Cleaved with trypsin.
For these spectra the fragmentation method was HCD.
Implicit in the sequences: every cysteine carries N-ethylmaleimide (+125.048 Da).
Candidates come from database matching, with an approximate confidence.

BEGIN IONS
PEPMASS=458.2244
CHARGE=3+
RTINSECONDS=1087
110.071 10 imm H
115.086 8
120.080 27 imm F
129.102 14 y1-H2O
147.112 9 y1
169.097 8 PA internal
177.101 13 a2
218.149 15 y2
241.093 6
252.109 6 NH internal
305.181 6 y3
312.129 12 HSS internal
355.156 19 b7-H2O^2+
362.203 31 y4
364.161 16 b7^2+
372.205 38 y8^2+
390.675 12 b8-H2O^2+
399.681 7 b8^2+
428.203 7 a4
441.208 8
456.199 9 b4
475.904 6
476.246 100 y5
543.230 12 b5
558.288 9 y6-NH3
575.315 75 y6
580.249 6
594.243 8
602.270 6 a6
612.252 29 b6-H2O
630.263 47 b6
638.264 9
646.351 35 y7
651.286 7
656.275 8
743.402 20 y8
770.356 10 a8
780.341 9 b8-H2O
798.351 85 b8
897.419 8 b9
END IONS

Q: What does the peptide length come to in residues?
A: 14 amino acid residues.

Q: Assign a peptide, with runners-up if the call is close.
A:
1) GFNHSSPAVNGSAK - 0.99

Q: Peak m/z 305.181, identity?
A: At m/z 305.181 the ion is y3, which denotes the last 3 residues (SAK), charge 1+.